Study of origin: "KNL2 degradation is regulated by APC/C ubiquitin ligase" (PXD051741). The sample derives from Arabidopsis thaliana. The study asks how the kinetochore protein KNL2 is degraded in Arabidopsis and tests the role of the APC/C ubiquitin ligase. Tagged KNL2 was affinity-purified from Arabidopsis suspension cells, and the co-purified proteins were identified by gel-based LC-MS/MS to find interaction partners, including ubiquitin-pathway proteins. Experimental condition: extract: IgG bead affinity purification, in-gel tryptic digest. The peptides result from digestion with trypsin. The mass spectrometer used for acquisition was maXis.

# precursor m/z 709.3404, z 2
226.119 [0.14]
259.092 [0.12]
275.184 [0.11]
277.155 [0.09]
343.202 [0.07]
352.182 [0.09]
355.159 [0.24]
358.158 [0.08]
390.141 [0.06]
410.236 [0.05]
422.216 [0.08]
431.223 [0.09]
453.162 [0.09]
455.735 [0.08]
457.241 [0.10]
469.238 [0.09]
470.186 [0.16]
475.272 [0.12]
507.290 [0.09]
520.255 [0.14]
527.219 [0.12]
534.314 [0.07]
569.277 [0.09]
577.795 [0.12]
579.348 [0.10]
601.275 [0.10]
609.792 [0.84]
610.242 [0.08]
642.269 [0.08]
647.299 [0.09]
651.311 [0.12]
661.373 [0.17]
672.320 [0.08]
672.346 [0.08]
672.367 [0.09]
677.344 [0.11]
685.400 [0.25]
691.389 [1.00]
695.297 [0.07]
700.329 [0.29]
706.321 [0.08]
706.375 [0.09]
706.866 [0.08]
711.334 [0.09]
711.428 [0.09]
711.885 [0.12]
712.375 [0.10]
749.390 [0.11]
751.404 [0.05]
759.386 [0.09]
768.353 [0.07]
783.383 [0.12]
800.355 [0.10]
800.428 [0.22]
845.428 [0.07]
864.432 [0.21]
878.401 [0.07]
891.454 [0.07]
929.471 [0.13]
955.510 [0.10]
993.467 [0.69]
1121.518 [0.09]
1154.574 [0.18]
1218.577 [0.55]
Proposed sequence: QAPQEDSQM(+15.99)LVR
Certainty: tentative
Other candidates: QAPQEDSQM(+15.99)IVR (tentative)
Interpreted peaks for the leading candidate:
ion	m/z
y4	534.314
y6	749.390
y7	864.432
y8	993.467
y9	1121.518
y10	1218.577
y10++	609.792
y6-CH4SO	685.400
y7-CH4SO	800.428
y8-CH4SO	929.471
y10-CH4SO	1154.574
y10-CH4SO++	577.795
y10-NH3++	601.275
p-CH4SO++	677.344
p-H2O++	700.329
int PQE	355.159
int PQED	470.186